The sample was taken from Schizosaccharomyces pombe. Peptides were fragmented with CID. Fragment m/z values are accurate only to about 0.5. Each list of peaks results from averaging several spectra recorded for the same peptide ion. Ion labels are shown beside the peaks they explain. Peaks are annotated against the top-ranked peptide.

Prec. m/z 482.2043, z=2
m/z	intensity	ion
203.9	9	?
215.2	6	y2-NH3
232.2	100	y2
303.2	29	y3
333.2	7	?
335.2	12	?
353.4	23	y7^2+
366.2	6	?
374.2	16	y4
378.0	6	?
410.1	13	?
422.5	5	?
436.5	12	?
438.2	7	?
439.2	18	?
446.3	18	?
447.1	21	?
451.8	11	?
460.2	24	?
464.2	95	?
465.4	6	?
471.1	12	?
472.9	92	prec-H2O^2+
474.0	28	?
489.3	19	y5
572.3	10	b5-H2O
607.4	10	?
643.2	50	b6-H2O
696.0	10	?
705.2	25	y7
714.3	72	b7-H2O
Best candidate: EESEDAAGR (0.99)
Mods: none
Chemical formula: C36H58N12O19
Calculated mass: 962.3941 Da
Share of listed intensity explained: 57%
Bond coverage: 5 of 8
From protein: TATA-binding protein-associated factor mot1 (mot1, O43065)
Residues: 1906-1914
Taxon: Schizosaccharomyces pombe